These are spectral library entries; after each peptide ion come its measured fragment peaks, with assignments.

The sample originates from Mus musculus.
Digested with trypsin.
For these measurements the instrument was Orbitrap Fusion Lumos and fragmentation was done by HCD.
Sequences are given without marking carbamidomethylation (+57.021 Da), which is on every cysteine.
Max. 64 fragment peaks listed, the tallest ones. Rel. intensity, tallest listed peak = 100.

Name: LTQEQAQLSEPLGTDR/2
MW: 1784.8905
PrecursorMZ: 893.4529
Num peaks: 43
136.075 6
146.193 7
155.963 7
160.042 8
161.887 6
173.495 100
175.118 16 y_1
176.019 11
178.052 47
197.128 11 b_2-H2O
210.024 33
211.008 9
252.035 8
260.042 16
278.048 9
290.147 8 y_2
320.004 8
325.189 15 b_3-H2O
331.913 9
369.136 10
448.214 21 y_4
472.238 12 b_4
653.330 13 b_6-H2O
658.351 96 y_6
671.341 13 b_6
777.381 20 y_14-H2O++
784.423 10
787.392 31 y_7
799.400 11 b_7
874.427 91 y_8
876.396 12
912.476 12 b_8
987.510 55 y_9
1056.585 12
1057.479 10
1098.536 11 y_10-NH3
1104.552 10
1115.571 47 y_10
1116.560 21
1186.608 51 y_11
1187.594 24
1314.661 16 y_12
1432.248 12
Probability correct: 99%

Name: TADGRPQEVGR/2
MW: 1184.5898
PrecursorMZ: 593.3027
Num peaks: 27
129.102 8
144.792 6
145.096 12 a_2
158.211 7
163.635 6
173.091 10 b_2
173.483 17
173.501 39
175.119 10 y_1
192.135 7
239.095 17
262.150 16
285.009 31
299.061 15
312.132 8
331.210 17 y_3
355.070 99
355.692 8
449.747 100 y_8++
468.381 8
495.245 8
501.246 9 b_5
571.291 30 y_5-NH3
584.796 12 parent-NH3++
685.366 38 y_6
855.400 11 b_8
996.483 13 y_9-NH3
Probability correct: 99%